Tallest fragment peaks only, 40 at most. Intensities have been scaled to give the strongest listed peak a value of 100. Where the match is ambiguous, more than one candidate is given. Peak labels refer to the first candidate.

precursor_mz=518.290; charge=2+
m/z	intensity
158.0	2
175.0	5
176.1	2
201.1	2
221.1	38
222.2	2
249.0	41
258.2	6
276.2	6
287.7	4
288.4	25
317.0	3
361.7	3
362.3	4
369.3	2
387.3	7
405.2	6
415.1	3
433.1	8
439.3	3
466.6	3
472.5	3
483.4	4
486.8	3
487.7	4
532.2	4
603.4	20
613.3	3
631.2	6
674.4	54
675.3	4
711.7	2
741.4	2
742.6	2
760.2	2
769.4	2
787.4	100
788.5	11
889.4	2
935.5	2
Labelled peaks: 276.2 y_2 | 405.2 y_3 | 603.4 y_5 | 674.4 y_6 | 787.4 y_7 | 249.0 b_2 | 362.3 b_3 | 433.1 b_4 | 532.2 b_5 | 631.2 b_6 | 889.4 b_8 | 258.2 y_2-H2O | 387.3 y_3-H2O | 769.4 y_7-H2O | 415.1 b_4-H2O | 613.3 b_6-H2O | 221.1 a_2 | 675.3 y_6 13C | 788.5 y_7 13C
Possible identities:
- TFIAVVEEK (99%)
PTMs: none
Elemental formula: C48H78N10O15
Calculated monoisotopic mass: 1034.5648 Da
Share of listed intensity explained: 81%
Bonds covered: 7 of 8
Source protein: HTH-type transcriptional regulator CysL (cysL, P39647)
Residues: 8-16
Neutral mass: 1034.565 Da
Order taken from the database: T1-F2

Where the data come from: The material is from Bacillus subtilis subsp. subtilis str. 168. FLAG-tagged protein pulled down with anti-FLAG M2 beads from LB-grown cells, SDS-PAGE, in-gel trypsin digestion, C18 cleanup; Easy-nLC 1200, 50 cm C18 column, 60 min gradient, Q Exactive Plus, HCD, label-free. Sample details: strain: 168; material: cells; medium: LB; extract: anti-FLAG affinity pull-down, in-gel tryptic digest. Cleavage enzyme: trypsin. Acquired on Q Exactive Plus. Fragment masses are of low resolution, good to about 0.5 m/z.